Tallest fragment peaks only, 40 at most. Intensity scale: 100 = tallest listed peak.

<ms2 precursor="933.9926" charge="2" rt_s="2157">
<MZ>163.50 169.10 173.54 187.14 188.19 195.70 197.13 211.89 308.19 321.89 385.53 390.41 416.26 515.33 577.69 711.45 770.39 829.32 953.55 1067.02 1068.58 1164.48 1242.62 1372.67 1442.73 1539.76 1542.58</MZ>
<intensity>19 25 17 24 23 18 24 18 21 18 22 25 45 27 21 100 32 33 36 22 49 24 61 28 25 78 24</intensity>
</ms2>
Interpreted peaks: y3 +QIR (416.26); y4 +V (515.33); y6 +PV (711.45); y8 +NQ (953.55); y9 +D (1068.58); y10 +C[Propionamide] (1242.62); y12 +AE (1442.73); y13 +P (1539.76); y13++ (770.39); b2-H2O (197.13); a2 (187.14); internal-PA (169.10)
Best candidate: ITLPAEC[Propionamide]DNQPVVQIR (fairly high, 90%)
Modified residues: propionamide on C7
Elemental formula: C80H135N23O26S
Share of listed intensity explained: 61%
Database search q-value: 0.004
Protein: Endonuclease/exonuclease/phosphatase (Fjoh_0074, A5FNW0)
Location: 190-205
Neutral mass: 1865.971 Da
Residues whose order the peaks leave open: I1-L3, A5-E6, N9-Q10, P11-V12, Q14-R16

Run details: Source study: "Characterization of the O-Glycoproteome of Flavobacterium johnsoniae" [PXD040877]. Source organism: Flavobacterium johnsoniae UW101. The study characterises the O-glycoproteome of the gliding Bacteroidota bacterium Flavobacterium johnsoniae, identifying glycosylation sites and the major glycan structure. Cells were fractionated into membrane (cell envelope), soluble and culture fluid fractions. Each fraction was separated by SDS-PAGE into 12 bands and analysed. Experimental condition: strain: UW101; extract: SDS-PAGE gel bands, trypsin digest. Proteolytic enzyme: trypsin. The mass spectrometer was Orbitrap Fusion Lumos.